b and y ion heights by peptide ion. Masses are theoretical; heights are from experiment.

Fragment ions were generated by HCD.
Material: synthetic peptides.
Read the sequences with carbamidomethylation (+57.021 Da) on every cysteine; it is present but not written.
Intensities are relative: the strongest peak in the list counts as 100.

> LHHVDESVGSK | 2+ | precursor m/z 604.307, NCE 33
-----
'147.113': 7 <y1>
'251.150': 100 <b2>
'291.166': 17 <y3>
'388.209': 21 <b3>
'479.235': 59 <y9++>
'487.278': 8 <b4>
'547.765': 45 <y10++>
'602.305': 8 <b5>
'606.309': 8 <y6>
'721.336': 24 <y7>
'820.405': 31 <y8>
'957.464': 84 <y9>
-----

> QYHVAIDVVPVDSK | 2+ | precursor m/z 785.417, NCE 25
-----
'147.113': 13 <y1>
'234.145': 29 <y2>
'349.172': 8 <y3>
'429.188': 23 <b3>
'528.257': 9 <b4>
'545.293': 100 <y5>
'599.294': 11 <b5>
'639.856': 57 <y12++>
'712.364': 9 <b13++>
'712.378': 9 <b6>
'721.388': 23 <y13++>
'926.473': 10 <b8>
'1025.542': 33 <b9>
'1042.578': 45 <y10>
'1141.646': 31 <y11>
'1336.690': 10 <b12>
-----

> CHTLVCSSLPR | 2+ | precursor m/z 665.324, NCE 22
-----
'175.119': 18 <y1>
'272.172': 30 <y2>
'298.097': 100 <b2>
'399.145': 30 <b3>
'512.229': 22 <b4>
'585.308': 13 <y10++>
'611.297': 27 <b5>
'719.350': 51 <y6>
'818.419': 43 <y7>
'931.503': 32 <y8>
'1032.551': 95 <y9>
'1058.476': 15 <b9>
-----